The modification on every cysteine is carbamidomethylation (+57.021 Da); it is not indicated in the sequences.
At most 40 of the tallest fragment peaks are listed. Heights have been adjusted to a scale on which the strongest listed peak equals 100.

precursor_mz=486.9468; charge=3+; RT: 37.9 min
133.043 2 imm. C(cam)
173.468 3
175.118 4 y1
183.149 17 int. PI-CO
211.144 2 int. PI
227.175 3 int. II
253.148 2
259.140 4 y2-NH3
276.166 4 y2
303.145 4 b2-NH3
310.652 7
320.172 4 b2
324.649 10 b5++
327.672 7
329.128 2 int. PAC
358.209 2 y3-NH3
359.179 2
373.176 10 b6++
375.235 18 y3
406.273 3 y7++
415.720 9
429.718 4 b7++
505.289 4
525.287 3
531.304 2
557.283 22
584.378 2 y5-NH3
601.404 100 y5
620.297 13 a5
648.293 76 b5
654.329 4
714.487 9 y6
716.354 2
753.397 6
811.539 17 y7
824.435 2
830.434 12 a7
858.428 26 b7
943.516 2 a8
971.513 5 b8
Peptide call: YRPACPIILVTR
Match confidence: confident, 99%
Precursor mass error: +0.6 ppm | Matched intensity: 83% | Bonds covered: 8 of 11 | Protein match: Pyruvate kinase (pyk1, B6K173) | Location: 421-432 | Organism: Schizosaccharomyces japonicus | Measured neutral mass: 1457.819 Da

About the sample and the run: The sample comes from Schizosaccharomyces japonicus. Conditions of this sample: material: vegetative cells; genotype: Pab2-TurboID fusion; treatment: bait: Pab2-TurboID proximity labeling; extract: streptavidin enrichment of biotinylated proteins. The peptides result from digestion with trypsin. Which instrument and fragmentation? Orbitrap Fusion and HCD.